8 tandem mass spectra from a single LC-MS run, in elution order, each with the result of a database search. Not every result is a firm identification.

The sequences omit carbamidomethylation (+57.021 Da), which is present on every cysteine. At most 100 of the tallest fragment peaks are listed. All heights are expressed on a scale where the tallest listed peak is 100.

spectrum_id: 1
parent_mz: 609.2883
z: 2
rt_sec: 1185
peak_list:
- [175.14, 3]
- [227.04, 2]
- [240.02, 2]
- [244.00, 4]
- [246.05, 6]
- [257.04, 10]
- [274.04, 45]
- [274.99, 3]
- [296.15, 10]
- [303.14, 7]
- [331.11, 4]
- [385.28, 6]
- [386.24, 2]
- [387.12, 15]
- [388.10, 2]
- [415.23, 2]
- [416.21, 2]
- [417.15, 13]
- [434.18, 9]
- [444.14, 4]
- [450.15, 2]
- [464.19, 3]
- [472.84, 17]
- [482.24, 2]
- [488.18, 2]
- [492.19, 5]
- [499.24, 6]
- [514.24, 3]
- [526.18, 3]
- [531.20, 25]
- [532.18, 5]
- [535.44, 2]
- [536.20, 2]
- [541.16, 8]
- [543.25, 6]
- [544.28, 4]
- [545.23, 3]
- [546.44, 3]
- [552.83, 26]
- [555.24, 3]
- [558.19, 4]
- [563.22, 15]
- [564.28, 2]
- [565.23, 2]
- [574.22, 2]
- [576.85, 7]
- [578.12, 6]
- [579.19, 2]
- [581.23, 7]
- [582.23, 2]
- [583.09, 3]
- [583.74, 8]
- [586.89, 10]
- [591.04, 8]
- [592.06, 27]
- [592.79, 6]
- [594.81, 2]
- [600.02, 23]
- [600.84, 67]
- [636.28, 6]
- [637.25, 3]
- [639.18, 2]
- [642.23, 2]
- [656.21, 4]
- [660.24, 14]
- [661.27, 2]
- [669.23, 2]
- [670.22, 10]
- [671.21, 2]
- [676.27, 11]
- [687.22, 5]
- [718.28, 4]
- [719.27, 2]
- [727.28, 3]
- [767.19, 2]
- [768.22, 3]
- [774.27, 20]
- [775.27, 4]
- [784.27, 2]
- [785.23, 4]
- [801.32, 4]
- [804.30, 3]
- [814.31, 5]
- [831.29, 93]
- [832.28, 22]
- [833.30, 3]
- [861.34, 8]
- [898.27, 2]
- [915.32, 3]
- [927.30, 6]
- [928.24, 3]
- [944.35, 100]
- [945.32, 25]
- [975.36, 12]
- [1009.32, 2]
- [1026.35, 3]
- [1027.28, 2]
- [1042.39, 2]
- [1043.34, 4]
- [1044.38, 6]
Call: LCIGNENNQR, 99%
PTMs: only the fixed ones
Theoretical neutral mass: 1216.5619 Da
Error: +0.1 ppm
Bond coverage: 9 of 9
Order not fixed by the main ion series: none
Explained peaks: y1 at 175.14 | a2 at 246.05 | b2 at 274.04 | y2 at 303.14 | b3 at 387.12 | b3 M+1 at 388.10 | y3 at 417.15 | b4 at 444.14 | y8++ at 472.84 | y4 at 531.20 | y4 M+1 at 532.18 | b5-NH3 at 541.16 | y9++ at 552.83 | b5 at 558.19 | p-H2O++ at 600.02 | y5-H2O at 642.23 | y5 at 660.24 | y5 M+1 at 661.27 | b6-H2O at 669.23 | b6-NH3 at 670.22 | b6-NH3 M+1 at 671.21 | b6 at 687.22 | y6 at 774.27 | y6 M+1 at 775.27 | b7-NH3 at 784.27 | b7 at 801.32 | y7-NH3 at 814.31 | y7 at 831.29 | y7 M+1 at 832.28 | b8-NH3 at 898.27 | b8 at 915.32 | y8 at 944.35 | y8 M+1 at 945.32 | b9-NH3 at 1026.35 | b9-NH3 M+1 at 1027.28 | b9 at 1043.34

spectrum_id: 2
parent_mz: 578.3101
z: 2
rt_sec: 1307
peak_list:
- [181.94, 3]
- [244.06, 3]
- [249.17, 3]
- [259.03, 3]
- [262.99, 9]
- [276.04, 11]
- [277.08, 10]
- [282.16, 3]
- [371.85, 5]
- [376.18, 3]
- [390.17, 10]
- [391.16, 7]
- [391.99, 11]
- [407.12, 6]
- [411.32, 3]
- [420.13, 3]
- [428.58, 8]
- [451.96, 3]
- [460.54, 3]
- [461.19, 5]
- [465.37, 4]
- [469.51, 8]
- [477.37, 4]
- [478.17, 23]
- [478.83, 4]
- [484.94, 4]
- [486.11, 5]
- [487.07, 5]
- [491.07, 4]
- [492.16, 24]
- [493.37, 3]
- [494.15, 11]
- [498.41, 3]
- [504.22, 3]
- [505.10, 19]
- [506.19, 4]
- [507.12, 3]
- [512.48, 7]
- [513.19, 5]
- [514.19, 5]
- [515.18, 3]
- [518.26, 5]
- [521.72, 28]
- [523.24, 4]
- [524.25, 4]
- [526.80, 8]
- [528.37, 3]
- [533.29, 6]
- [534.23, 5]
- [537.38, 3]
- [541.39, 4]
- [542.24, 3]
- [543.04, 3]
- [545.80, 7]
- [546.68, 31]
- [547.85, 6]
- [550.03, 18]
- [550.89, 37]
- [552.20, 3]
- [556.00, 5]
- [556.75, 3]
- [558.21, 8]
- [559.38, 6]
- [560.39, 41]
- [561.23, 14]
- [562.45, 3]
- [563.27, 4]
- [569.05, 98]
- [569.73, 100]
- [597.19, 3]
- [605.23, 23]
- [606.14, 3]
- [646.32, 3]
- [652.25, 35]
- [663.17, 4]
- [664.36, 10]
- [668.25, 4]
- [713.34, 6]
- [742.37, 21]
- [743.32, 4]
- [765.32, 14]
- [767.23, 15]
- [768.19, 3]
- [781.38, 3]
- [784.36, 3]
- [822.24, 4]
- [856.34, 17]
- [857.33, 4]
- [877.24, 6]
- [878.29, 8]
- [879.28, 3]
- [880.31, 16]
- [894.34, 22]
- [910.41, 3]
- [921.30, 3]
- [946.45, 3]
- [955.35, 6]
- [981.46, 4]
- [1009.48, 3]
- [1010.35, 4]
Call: LSVNHLTSER, 99%
PTMs: none
Theoretical neutral mass: 1154.6044 Da
Error: +1.1 ppm
Bond coverage: 8 of 9
Order not fixed by the main ion series: S8-E9
Explained peaks: b5++ at 276.04 | b3-H2O at 282.16 | y3 at 391.16 | y7++ at 428.58 | y8++ at 478.17 | y4 at 492.16 | y9++ at 521.72 | b5-H2O at 533.29 | p-H2O++ at 569.05 | y5 at 605.23 | y5 M+1 at 606.14 | b6-H2O at 646.32 | b6 at 664.36 | y6 at 742.37 | y6 M+1 at 743.32 | b7 at 765.32 | y7 at 856.34 | y7 M+1 at 857.33 | y8 at 955.35 | b9 at 981.46

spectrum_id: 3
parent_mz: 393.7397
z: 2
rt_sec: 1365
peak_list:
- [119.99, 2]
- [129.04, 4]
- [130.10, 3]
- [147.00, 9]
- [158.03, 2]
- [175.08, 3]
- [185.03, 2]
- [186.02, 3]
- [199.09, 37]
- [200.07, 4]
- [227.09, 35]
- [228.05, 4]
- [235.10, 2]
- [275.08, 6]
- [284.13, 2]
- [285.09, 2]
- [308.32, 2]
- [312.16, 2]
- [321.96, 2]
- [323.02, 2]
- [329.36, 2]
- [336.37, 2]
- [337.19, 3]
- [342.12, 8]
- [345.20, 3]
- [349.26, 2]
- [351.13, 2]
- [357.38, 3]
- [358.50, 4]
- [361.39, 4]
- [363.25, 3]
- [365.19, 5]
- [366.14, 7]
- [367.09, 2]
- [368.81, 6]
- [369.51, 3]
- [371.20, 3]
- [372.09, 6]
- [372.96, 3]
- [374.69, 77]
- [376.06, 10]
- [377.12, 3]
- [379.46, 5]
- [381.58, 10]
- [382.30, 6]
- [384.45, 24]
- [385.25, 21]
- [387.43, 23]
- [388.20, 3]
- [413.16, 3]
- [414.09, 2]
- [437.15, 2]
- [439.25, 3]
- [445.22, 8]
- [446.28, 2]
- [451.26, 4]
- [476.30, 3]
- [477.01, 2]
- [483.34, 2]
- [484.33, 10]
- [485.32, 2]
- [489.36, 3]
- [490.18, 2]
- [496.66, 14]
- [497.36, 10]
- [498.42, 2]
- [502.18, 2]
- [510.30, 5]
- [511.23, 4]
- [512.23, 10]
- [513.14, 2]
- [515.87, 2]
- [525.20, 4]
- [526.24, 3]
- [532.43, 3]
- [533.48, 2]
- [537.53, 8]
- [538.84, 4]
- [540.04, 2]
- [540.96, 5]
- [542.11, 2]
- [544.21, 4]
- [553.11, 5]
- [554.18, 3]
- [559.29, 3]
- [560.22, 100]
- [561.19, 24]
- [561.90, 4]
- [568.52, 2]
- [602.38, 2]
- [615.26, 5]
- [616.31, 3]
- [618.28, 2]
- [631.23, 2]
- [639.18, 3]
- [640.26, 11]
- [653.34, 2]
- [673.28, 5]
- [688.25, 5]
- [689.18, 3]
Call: LLDAVKQ, 95%
PTMs: none
Theoretical neutral mass: 785.4647 Da
Error: +0.2 ppm
Bond coverage: 6 of 6
Order not fixed by the main ion series: none
Explained peaks: y1 at 147.00 | a2 at 199.09 | b2 at 227.09 | y2 at 275.08 | b3 at 342.12 | p-H2O++ at 384.45 | b4 at 413.16 | y4 at 445.22 | y4 M+1 at 446.28 | b5 at 512.23 | b5 M+1 at 513.14 | y5 at 560.22 | y5 M+1 at 561.19 | b6 at 640.26 | y6 at 673.28

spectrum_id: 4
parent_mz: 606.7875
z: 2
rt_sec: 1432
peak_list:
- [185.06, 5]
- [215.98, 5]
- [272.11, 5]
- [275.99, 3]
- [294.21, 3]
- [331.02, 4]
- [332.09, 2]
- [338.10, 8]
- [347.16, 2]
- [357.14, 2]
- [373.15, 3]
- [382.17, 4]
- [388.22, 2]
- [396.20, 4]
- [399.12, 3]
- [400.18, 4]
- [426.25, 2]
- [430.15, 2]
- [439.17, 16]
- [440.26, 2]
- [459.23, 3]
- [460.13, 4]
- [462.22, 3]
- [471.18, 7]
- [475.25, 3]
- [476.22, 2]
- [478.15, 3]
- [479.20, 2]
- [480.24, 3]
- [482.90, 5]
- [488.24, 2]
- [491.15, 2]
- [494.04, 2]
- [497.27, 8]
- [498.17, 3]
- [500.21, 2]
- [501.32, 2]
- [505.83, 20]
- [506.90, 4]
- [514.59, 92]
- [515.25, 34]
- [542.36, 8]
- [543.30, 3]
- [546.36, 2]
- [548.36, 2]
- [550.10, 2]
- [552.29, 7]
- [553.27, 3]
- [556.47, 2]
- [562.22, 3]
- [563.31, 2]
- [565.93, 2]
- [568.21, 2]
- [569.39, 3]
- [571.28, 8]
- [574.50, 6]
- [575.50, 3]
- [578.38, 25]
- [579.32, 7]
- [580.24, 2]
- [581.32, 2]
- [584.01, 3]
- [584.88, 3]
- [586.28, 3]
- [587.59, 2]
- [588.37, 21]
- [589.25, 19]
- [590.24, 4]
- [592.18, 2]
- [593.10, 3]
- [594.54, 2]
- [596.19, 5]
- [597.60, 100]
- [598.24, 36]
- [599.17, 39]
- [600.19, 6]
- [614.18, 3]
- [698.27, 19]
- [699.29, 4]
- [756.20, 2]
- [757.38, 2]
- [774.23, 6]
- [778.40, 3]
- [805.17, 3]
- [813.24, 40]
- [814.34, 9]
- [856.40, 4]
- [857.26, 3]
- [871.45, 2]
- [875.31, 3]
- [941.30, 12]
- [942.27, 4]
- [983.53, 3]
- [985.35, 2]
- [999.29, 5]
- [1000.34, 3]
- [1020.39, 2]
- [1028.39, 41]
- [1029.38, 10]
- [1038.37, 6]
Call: ALSQDVCTYR, 99%
PTMs: only the fixed ones
Theoretical neutral mass: 1211.5605 Da
Error: -0.0 ppm
Bond coverage: 9 of 9
Order not fixed by the main ion series: none
Explained peaks: b2 at 185.06 | b3 at 272.11 | y2 at 338.10 | b4-H2O at 382.17 | b4 at 400.18 | y3 at 439.17 | y3 M+1 at 440.26 | b5-H2O at 497.27 | y8-H2O++ at 505.83 | y8++ at 514.59 | b5 at 515.25 | y9++ at 571.28 | p-H2O++ at 597.60 | y4 at 599.17 | y4 M+1 at 600.19 | b6 at 614.18 | y5 at 698.27 | y5 M+1 at 699.29 | b7 at 774.23 | y6 at 813.24 | y6 M+1 at 814.34 | b8 at 875.31 | y7 at 941.30 | y7 M+1 at 942.27 | b9-H2O at 1020.39 | y8 at 1028.39 | y8 M+1 at 1029.38 | b9 at 1038.37

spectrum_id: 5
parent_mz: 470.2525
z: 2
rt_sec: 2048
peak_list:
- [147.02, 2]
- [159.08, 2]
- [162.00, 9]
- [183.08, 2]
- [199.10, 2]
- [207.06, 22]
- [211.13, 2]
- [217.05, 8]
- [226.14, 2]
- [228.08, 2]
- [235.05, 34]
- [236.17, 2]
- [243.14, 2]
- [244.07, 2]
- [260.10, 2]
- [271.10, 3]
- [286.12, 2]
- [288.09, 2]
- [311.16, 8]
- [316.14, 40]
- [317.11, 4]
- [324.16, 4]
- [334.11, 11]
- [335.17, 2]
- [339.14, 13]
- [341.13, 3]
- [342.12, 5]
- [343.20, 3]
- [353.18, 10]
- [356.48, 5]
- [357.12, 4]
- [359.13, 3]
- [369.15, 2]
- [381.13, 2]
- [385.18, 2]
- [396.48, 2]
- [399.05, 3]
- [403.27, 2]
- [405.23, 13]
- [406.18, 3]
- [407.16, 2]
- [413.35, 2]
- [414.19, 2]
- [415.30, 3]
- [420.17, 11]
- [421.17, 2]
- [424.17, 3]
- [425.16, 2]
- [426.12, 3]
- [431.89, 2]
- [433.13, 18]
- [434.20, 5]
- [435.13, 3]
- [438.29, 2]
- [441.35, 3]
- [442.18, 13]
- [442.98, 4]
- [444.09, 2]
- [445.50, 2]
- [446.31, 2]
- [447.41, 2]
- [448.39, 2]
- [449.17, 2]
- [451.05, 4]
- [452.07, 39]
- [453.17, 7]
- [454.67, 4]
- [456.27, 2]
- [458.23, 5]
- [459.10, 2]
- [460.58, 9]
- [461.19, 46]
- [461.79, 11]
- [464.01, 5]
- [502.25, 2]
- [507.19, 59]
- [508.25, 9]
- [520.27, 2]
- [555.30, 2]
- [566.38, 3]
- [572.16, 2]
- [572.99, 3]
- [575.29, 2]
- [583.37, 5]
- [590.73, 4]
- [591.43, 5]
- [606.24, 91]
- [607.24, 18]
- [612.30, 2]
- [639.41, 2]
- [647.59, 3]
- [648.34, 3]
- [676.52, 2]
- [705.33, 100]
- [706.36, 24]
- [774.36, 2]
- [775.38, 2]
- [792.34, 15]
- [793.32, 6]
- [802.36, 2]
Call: FSVVSCLK, 99%
PTMs: only the fixed ones
Theoretical neutral mass: 938.4895 Da
Error: +1.0 ppm
Bond coverage: 7 of 7
Order not fixed by the main ion series: none
Explained peaks: y1 at 147.02 | a2 at 207.06 | b2-H2O at 217.05 | b2 at 235.05 | y2-NH3 at 243.14 | y2 at 260.10 | b3-H2O at 316.14 | b3 at 334.11 | y6++ at 353.18 | a4 at 405.23 | y3 at 420.17 | y3 M+1 at 421.17 | b4 at 433.13 | b4 M+1 at 434.20 | p-H2O++ at 461.19 | b5-H2O at 502.25 | y4 at 507.19 | y4 M+1 at 508.25 | y5 at 606.24 | y5 M+1 at 607.24 | y6 at 705.33 | y6 M+1 at 706.36 | y7-H2O at 774.36 | y7 at 792.34

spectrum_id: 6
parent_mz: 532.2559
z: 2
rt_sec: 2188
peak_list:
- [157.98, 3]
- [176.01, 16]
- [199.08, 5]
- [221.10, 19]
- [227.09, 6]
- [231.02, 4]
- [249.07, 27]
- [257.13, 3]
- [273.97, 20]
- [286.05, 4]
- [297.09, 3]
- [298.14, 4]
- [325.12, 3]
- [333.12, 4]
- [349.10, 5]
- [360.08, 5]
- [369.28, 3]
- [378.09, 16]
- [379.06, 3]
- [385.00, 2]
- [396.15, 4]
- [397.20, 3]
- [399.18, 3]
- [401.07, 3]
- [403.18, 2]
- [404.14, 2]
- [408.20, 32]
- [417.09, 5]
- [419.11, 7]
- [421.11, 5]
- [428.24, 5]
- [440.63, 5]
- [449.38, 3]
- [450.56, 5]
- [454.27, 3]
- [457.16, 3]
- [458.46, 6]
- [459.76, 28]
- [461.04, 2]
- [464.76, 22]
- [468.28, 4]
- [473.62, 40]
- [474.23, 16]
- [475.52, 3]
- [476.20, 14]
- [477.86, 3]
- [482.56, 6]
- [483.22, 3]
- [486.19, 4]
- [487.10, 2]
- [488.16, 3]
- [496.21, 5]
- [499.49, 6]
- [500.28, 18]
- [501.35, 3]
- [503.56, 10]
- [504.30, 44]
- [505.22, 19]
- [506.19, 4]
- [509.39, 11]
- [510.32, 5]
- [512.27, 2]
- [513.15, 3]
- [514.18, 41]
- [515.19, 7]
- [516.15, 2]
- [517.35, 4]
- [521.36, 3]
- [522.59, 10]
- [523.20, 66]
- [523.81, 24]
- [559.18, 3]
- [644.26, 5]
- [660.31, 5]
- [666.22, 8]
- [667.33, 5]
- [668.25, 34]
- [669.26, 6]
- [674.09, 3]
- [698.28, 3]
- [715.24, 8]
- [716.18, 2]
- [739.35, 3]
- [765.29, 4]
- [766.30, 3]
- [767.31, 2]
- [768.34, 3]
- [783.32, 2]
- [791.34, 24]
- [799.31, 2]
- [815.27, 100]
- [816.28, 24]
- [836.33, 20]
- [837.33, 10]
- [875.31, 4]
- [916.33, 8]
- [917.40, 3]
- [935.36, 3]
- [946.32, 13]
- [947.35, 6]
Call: FTFYRCAV, 99%
PTMs: only the fixed ones
Theoretical neutral mass: 1062.4957 Da
Error: +1.5 ppm
Bond coverage: 7 of 7
Order not fixed by the main ion series: none
Explained peaks: a2 at 221.10 | b2-H2O at 231.02 | b2 at 249.07 | y3 at 349.10 | b3-H2O at 378.09 | b3-H2O M+1 at 379.06 | b3 at 396.15 | y6++ at 408.20 | b7++ at 473.62 | y4-NH3 at 488.16 | y4 at 505.22 | y4 M+1 at 506.19 | p-H2O++ at 523.20 | b4 at 559.18 | y5 at 668.25 | y5 M+1 at 669.26 | b5-NH3 at 698.28 | b5 at 715.24 | b5 M+1 at 716.18 | y6 at 815.27 | y6 M+1 at 816.28 | b6 at 875.31 | y7 at 916.33 | y7 M+1 at 917.40 | b7 at 946.32 | b7 M+1 at 947.35

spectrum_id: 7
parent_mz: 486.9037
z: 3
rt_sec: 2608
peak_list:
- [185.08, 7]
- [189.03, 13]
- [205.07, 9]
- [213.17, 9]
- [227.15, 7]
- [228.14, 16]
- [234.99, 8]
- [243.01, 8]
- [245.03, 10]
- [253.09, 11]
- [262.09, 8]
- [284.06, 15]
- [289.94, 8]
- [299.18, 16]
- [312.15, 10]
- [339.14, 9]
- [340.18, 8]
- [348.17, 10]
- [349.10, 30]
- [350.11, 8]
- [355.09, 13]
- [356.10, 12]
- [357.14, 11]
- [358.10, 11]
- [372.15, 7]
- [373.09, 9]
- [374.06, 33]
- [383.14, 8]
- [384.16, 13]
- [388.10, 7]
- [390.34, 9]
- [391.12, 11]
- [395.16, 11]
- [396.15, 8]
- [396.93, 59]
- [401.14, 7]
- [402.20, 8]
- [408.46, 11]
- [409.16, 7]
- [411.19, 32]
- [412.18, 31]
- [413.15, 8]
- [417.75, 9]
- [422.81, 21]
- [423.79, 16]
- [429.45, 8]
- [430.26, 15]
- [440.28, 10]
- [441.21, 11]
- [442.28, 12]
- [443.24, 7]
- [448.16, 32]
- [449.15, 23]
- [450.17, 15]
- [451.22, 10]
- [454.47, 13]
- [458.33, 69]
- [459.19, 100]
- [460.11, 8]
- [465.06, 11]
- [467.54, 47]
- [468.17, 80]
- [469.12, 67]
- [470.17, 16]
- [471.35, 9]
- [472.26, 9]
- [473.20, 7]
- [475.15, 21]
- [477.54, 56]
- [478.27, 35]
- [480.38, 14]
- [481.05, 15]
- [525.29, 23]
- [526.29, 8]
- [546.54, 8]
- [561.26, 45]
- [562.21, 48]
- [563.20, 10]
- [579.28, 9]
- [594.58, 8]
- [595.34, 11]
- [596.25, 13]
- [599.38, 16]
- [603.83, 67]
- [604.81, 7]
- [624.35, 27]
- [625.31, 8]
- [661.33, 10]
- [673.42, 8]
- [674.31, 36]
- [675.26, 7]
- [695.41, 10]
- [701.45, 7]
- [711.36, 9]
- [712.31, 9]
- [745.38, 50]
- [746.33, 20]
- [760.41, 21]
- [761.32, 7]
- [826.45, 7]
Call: not identified

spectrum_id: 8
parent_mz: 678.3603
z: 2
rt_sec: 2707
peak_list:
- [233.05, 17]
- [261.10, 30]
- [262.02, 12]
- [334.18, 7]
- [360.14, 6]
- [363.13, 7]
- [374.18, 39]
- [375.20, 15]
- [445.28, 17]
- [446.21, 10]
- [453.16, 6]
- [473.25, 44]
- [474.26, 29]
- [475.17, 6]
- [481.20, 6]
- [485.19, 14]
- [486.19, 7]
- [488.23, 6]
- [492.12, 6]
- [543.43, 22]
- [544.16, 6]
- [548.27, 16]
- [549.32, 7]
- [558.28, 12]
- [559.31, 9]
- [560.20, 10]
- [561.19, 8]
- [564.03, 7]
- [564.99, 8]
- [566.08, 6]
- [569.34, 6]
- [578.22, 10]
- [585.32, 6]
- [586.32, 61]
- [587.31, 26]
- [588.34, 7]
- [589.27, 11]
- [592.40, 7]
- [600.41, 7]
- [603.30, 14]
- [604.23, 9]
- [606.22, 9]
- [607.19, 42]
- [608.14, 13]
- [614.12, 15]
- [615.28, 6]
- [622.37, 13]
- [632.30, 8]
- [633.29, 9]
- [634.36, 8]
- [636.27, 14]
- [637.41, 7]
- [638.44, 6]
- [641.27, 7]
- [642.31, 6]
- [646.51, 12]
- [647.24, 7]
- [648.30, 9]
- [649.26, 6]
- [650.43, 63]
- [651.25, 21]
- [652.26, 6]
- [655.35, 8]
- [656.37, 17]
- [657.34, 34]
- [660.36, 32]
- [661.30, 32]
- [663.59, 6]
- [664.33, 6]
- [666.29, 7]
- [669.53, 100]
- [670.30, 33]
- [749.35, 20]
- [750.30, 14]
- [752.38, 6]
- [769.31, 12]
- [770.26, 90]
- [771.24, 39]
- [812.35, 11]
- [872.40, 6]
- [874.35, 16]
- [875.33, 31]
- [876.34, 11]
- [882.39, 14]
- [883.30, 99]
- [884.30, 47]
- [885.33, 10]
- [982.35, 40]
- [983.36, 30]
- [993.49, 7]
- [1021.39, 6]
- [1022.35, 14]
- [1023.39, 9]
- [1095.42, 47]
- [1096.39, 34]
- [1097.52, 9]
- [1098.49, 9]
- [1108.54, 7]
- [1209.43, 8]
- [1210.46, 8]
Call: IFLVIYN[Deamidated]EDTK, 98%
PTMs: deamidation on N7
Theoretical neutral mass: 1354.7020 Da
Error: +3.0 ppm
Bond coverage: 9 of 10
Order not fixed by the main ion series: I1-F2
Explained peaks: a2 at 233.05 | b2 at 261.10 | y3 at 363.13 | b3 at 374.18 | a4 at 445.28 | b4 at 473.25 | y4 at 492.12 | y9++ at 548.27 | a5 at 558.28 | b5-NH3 at 569.34 | b5 at 586.32 | b5 M+1 at 587.31 | y5 at 607.19 | y5 M+1 at 608.14 | p-H2O++ at 669.53 | b6 at 749.35 | y6-H2O at 752.38 | y6 at 770.26 | y6 M+1 at 771.24 | y7 at 883.30 | y7 M+1 at 884.30 | y8 at 982.35 | y8 M+1 at 983.36 | b8 at 993.49 | y9 at 1095.42 | y9 M+1 at 1096.39 | b9 at 1108.54 | b10 at 1209.43 | b10 M+1 at 1210.46

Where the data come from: Conditions of this sample: run type: standard; material: synthetic tryptic peptide pool. Instrument: Orbitrap Fusion ETD (fragmentation by CID). MS2 resolution: low (0.5 m/z tolerance). The sample consists of synthetic peptides.